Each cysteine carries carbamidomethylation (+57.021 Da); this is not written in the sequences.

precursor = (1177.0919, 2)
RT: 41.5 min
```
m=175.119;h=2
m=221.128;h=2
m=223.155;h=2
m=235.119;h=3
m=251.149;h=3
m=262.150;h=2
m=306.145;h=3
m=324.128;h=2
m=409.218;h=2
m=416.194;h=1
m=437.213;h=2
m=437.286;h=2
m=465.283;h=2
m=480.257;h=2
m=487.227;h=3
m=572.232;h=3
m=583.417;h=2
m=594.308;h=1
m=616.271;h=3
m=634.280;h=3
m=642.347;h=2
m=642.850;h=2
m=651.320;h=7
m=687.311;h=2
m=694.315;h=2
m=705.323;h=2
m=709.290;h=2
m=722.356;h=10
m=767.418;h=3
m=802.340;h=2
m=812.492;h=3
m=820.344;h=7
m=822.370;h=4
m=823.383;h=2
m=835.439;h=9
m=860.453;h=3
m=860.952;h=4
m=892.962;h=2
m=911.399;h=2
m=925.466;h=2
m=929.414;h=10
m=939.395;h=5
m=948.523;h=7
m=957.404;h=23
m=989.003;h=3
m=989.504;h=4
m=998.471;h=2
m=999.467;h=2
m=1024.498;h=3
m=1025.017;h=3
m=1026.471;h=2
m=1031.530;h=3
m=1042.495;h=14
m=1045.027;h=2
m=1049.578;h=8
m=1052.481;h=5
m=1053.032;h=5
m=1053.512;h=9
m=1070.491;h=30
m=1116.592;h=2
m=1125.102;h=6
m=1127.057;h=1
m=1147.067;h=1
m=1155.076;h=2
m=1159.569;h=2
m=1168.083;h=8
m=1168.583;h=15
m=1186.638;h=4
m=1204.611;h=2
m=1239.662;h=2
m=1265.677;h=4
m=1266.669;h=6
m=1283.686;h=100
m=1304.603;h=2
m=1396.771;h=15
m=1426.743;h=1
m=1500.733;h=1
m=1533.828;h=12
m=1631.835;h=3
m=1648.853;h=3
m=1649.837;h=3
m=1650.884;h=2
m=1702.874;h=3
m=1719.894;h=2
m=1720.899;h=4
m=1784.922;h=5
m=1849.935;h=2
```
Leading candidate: AFGASAEADHLPHTLLAGNAFSR
Reliability: 99%
Close rivals: none
Formula: C104H157N31O32
Cleavages seen: 16 of 22
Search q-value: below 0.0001
Residues the ladder does not order: A1-E7
Annotation: 175.12: y1, 223.16: internal HL-CO, 235.12: internal PH, 251.15: internal HL, 262.15: y2, 306.15: internal AFS, 324.13: internal ADH, 409.22: y3, 416.19: b5-H2O, 437.21: internal ADHL, 465.28: internal HTLL, 480.26: y4, 487.23: b6-H2O, 594.31: y5, 616.27: b7-H2O, 634.28: b7, 642.35: y12^2, 642.85: y12^2 13C, 651.32: y6, 687.31: b8-H2O, 694.32: b14-H2O^2, 705.32: b8, 722.36: y7, 767.42: y14^2, 802.34: b9-H2O, 820.34: b9, 835.44: y8, 860.45: y16^2, 860.95: y16^2 13C, 929.41: a10, 939.40: b10-H2O, 948.52: y9, 957.40: b10, 1042.50: a11, 1049.58: y10, 1052.48: b11-H2O, 1070.49: b11, 1168.08: precursor-H2O^2, 1168.58: precursor-NH3^2, 1186.64: y11, 1265.68: y12-H2O, 1266.67: y12-NH3, 1283.69: y12, 1304.60: b13, 1396.77: y13, 1500.73: b15-H2O, 1533.83: y14, 1631.84: b16, 1648.85: y15, 1702.87: b17, 1719.89: y16, 1720.90: y16 13C

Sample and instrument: Protein digestion was performed with trypsin. The instrument was Q Exactive HF, and the fragmentation method was HCD.